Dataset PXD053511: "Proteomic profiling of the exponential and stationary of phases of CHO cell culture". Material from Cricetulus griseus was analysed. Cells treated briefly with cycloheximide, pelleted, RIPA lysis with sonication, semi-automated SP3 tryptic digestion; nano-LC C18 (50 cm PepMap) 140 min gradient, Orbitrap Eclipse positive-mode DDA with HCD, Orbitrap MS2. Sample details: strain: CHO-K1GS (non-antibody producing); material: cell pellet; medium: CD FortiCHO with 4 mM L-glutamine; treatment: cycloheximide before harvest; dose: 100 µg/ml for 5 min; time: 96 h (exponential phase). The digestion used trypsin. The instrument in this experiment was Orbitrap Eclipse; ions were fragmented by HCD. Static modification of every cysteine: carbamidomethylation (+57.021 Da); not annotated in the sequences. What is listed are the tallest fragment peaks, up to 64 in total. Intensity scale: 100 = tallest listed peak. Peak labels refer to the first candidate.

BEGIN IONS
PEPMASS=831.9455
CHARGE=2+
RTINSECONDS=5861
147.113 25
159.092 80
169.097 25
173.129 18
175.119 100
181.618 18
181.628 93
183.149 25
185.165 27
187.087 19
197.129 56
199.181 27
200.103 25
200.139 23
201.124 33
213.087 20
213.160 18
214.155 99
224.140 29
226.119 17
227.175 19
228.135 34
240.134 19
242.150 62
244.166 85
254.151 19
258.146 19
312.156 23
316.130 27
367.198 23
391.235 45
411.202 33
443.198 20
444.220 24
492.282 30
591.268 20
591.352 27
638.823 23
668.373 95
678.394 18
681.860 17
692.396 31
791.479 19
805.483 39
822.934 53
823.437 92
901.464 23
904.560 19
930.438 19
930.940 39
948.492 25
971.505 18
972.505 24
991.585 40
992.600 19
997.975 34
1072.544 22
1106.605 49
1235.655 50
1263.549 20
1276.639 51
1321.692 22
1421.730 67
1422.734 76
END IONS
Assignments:
mz,ion
147.113,y_1 +K
244.166,y_2 +P
391.235,y_3 +F
492.282,y_4 +T
591.352,y_5 +V
692.396,y_6 +T
805.483,y_7 +L
904.560,y_8 +V
991.585,y_9 +S
1106.605,y_10 +D
1235.655,y_11 +E
1421.730,y_12 +W
242.150,b_2 +QL
1072.544,b_9
224.140,b_2-H2O
411.202,b_3-NH3
214.155,a_2
822.934,parent-H2O++
823.437,parent-NH3++
173.129,internal TV-CO
185.165,internal VL-CO
201.124,internal TV
213.160,internal VL
316.130,internal WE
159.092,imm W
1422.734,y_12 isotope
Best hit: QLWEDSVLTVTFPK, high
Modified residues: none; Elemental formula: C78H119N17O23; Monoisotopic mass: 1661.8665 Da; Mass error: +6.0 ppm; Backbone bonds with an ion: 12 of 13; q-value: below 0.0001; Measured neutral mass: 1661.876 Da